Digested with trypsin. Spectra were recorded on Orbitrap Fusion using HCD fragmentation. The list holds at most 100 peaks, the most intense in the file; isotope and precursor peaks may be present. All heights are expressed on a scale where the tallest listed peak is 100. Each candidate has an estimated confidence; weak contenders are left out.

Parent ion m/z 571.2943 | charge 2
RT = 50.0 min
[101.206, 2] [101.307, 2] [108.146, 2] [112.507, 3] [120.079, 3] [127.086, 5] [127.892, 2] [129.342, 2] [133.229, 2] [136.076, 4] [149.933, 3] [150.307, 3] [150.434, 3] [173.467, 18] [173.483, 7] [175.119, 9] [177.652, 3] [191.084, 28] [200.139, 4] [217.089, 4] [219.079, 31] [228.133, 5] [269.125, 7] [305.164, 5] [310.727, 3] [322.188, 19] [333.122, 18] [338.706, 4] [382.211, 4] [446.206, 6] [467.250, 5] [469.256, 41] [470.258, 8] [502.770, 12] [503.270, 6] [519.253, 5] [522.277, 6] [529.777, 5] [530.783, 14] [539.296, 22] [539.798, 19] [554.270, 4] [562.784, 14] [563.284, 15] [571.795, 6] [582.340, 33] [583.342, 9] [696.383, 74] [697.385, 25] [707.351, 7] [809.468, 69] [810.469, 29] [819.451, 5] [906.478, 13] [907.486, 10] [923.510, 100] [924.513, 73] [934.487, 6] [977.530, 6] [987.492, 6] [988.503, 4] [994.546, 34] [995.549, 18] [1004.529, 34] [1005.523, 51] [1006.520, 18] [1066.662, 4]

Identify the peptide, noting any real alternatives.
M[Oxidation]ANLNLFFR
Conf.: 99%

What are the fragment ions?
923.510 = y7, 696.383 = y5, 924.513 = y7 isotope, 809.468 = y6, 469.256 = y3, 994.546 = y8, 582.340 = y4, 219.079 = b2, 810.469 = y6 isotope, 191.084 = a2, 697.385 = y5 isotope, 539.296 = p-CH4SO^2+, 539.798 = p-CH4SO^2+ isotope, 322.188 = y2, 333.122 = b3, 995.549 = y8 isotope, 563.284 = p-NH3^2+ isotope, 562.784 = p-NH3^2+, 906.478 = y7-NH3, 907.486 = y7-NH3 isotope, 583.342 = y4 isotope, 175.119 = y1, 470.258 = y3 isotope, 269.125 = b3-CH4SO, 977.530 = y8-NH3, 446.206 = b4, 228.133 = NL internal, 305.164 = y2-NH3, 200.139 = NL-CO internal, 382.211 = b4-CH4SO, 120.079 = immonium F

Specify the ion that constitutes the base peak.
Assignment for m/z 923.510: y7, i.e. the last 7 residues (NLNLFFR), charge 1+.

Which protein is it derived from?
Proteasome interacting protein (txc1, B6K5L4), residues 144 to 152.

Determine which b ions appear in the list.
b2, b3 and b4.